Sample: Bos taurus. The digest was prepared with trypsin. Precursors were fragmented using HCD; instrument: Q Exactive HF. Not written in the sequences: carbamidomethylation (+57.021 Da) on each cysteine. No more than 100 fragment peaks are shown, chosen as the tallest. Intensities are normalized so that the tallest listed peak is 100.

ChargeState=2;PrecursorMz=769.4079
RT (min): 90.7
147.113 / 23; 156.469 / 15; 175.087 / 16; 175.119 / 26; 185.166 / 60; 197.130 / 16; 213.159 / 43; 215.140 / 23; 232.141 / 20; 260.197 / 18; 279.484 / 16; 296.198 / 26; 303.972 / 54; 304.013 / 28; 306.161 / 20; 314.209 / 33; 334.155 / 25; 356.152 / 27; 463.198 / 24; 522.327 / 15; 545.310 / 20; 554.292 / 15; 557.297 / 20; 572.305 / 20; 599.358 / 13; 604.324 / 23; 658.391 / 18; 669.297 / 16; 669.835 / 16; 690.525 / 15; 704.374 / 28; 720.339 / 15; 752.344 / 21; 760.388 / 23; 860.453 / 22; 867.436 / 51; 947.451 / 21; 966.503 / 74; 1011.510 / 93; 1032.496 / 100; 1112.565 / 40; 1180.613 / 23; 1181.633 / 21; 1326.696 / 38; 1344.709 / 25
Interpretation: PPYTIVYFPVQ[+0.9840]GR [high]
Mods: deamidation on Q11 | Elemental formula: C75H108N16O19 | Bonds covered: 7 of 12 | Precursor neutral mass: 1536.801 Da | Order not fixed by the main ion series: P1-Y3, T4-I5, P9-Q11
Ion assignments:
175.12  y1
232.14  y2
296.20  TIV-18 internal
314.21  TIV internal
554.29  b5-18
557.30  y5
572.31  b5
704.37  y6
760.39  precursor-18(2+)
867.44  y7
966.50  y8
1180.61  y10
1326.70  y11-17